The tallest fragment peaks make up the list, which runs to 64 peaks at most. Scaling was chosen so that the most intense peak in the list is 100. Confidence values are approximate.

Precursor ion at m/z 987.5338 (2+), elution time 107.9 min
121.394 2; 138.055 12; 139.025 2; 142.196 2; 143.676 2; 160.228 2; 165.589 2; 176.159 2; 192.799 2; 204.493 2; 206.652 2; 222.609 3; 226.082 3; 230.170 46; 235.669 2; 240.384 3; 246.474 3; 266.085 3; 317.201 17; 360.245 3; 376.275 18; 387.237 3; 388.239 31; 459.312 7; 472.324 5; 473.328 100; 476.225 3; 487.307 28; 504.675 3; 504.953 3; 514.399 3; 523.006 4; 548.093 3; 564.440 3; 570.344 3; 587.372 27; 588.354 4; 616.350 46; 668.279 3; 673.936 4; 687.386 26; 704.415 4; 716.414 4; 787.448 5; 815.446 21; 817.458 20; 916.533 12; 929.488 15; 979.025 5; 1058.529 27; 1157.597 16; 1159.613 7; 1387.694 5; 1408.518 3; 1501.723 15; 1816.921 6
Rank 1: (+229.16)-SAVEAQNEVTENPK(+229.16)
Estimated confidence: 99%
Molecular formula: C78[13C]8H142N20[15N]2O30; Mass error: +3.0 ppm; Explained intensity: 84%; Backbone bonds with an ion: 13 of 13; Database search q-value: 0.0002; Organism: Homo sapiens; Precursor neutral mass: 1973.053 Da
Peak assignments:
  230.170 cleaved tag
  317.201 b1
  360.245 a2
  376.275 y1
  388.239 b2
  459.312 a3
  473.328 y2
  487.307 b3
  570.344 y3-NH3
  587.372 y3
  588.354 a4
  616.350 b4
  687.386 b5
  716.414 y4
  787.448 a6
  815.446 b6
  817.458 y5
  916.533 y6
  929.488 b7
  979.025 p-NH3²⁺
  1058.529 b8
  1157.597 b9
  1159.613 y8
  1387.694 b11
  1501.723 b12

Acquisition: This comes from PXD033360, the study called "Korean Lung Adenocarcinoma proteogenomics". This sample is of Homo sapiens origin. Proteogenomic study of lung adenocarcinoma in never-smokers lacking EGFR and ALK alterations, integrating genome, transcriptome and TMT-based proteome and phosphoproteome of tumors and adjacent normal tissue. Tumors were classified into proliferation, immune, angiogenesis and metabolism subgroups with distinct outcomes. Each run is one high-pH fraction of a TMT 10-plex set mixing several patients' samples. Conditions of this sample: material: lung tissue; clinical group: never-smoker lung adenocarcinoma without EGFR or ALK alteration; extract: tryptic peptides, high-pH reversed-phase fraction, global proteome; fraction: 16. The proteins underwent trypsin digestion. Instrument = Q Exactive; fragmentation = HCD.